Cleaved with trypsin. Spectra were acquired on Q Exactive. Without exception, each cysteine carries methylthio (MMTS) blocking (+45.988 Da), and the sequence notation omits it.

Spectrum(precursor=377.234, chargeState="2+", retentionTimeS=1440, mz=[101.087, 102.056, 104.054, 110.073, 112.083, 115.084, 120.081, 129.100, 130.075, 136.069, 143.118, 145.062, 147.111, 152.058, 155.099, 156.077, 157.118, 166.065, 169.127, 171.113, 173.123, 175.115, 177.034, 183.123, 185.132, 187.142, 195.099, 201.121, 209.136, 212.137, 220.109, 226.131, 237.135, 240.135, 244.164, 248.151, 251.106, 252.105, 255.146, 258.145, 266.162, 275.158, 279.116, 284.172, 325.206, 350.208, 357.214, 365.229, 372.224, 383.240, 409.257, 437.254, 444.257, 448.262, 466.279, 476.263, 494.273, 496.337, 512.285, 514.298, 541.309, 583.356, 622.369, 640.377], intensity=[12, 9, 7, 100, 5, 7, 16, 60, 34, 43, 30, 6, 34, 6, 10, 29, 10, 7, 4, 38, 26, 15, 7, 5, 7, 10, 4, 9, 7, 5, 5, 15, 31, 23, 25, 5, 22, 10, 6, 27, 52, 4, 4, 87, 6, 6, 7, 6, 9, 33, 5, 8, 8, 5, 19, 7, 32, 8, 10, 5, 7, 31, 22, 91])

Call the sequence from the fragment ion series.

The 2+ precursor ion, m/z 377.234, has neutral mass 752.453 Da.

The y ladder begins at 19.018 (water plus a proton) and is read from the C-terminus:
y1 147.111: +128.093 = K
y2 284.172: +137.061 = H
y3 383.240: +99.068 = V
y5 583.356: +200.116 = a gap that fits L/I + S, or T + V (order open)
y6 640.377: +57.021 = G
Gap from the last y ion to MH+: 113.08 = L/I

We read the b series from the N-terminus, starting from a proton (1.007):
b2 171.113: +170.106 = a gap that fits A + V, or G + L/I (order open)
b3 258.145: +87.032 = S

The complement of y 383.240 lies 113.08 from b 258.145: L/I

Calculated mass 752.454 Da; matched peptide LGSIVHK. The mass differences alone cannot distinguish L from I.

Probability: 0.99
Fragment matches:
110.073	immonium H
640.377	y6
284.172	y2
266.162	y2-H2O
171.113	b2
147.111	y1
383.240	y3
237.135	int(VH)
583.356	y5
143.118	a2
258.145	b3
240.135	b3-H2O
622.369	y6-H2O
437.254	int(SIVH)
357.214	int(GSIV)
145.062	int(GS)
365.229	y3-H2O